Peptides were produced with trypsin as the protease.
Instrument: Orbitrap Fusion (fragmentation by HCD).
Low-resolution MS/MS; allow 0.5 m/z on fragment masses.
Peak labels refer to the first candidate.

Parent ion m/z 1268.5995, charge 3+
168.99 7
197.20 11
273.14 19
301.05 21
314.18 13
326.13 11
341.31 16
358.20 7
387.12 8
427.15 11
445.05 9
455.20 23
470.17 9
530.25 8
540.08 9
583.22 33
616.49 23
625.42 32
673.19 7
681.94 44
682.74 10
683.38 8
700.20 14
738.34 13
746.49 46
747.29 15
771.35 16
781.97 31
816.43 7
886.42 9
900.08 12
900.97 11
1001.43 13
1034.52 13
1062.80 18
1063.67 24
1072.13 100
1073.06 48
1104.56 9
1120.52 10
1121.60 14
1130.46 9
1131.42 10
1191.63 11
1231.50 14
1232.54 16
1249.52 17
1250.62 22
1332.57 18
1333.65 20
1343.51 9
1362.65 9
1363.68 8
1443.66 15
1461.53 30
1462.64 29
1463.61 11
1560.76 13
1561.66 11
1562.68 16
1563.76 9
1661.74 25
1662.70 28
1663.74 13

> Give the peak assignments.
mz,ion
273.14,a2
301.05,b2
358.20,b3
427.15,b4-H2O
445.05,b4
470.17,y4
530.25,a5
616.49,y11^2+ or b11-H2O^2+
625.42,b11^2+
681.94,b12^2+
683.38,y6-NH3
700.20,y6
746.49,b13^2+
771.35,y7
781.97,b14^2+
886.42,b8
1001.43,y9
1072.13,y19^2+
1120.52,b10
1121.60,y20^2+
1130.46,y10
1231.50,y11
1232.54,b11-NH3
1249.52,b11
1332.57,y12
1333.65,y24-H2O^2+
1362.65,b12
1363.68,b12 isotope
1461.53,y13
1462.64,y13 isotope
1560.76,y14
1561.66,y14 isotope
1562.68,b14
1563.76,b14 isotope
1661.74,b15
1662.70,b15 isotope

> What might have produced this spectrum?
NWGSIKEAFSEIEAVPVEEQVETTETEATEEHGK
Probability: 0.99
Also possible: none

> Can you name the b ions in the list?
b2, b3, b4, b8, b10, b11, b12, b13, b14 and b15.